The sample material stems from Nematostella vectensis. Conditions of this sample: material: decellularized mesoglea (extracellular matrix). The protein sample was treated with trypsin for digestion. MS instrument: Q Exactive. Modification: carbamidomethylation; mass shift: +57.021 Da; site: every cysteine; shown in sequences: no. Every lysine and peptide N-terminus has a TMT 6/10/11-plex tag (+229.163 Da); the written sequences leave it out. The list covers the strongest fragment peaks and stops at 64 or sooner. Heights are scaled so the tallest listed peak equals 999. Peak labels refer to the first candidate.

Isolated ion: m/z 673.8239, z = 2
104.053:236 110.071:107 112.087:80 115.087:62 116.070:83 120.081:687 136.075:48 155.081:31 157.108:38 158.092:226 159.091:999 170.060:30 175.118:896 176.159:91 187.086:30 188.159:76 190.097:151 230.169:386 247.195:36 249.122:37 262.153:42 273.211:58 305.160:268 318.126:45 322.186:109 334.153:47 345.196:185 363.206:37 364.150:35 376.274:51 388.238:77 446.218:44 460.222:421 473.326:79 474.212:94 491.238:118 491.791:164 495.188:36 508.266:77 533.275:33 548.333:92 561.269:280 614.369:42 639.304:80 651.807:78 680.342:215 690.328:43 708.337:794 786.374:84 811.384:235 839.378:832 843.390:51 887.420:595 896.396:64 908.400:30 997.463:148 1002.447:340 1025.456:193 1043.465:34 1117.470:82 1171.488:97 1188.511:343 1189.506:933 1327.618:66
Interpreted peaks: y1+ +R 175.118 | y2+ +F 322.186 | y3+ +W 508.266 | y4+ +M 639.304 | y5+ +F 786.374 | y6+ +T 887.420 | y7+ +D 1002.447 | b1+ +D 345.196 | b2+ +D 460.222 | b3+ +T 561.269 | b4+ +F 708.337 | b5+ +M 839.378 | b6+ +W 1025.456 | y1-H2O+ 157.108 | y1-NH3+ 158.092 | y2-NH3+ 305.160 | y3-NH3+ 491.238 | b4-H2O+ 690.328 | a3+ 533.275 | a4+ 680.342 | a5+ 811.384 | a6+ 997.463 | internal TF 249.122 | internal MW 318.126 | internal WF 334.153 | internal DTF 364.150 | internal DTFM 495.188 | imm M 104.053 | imm R-NH3 112.087 | imm F 120.081 | imm W 159.091 | whole tag 230.169
Sequence: DDTFMWFR (99%)
Modified residues: only the fixed ones
Monoisotopic mass: 1345.6328 Da
Cleavages seen: 7 of 7
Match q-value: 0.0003
Organism: Nematostella vectensis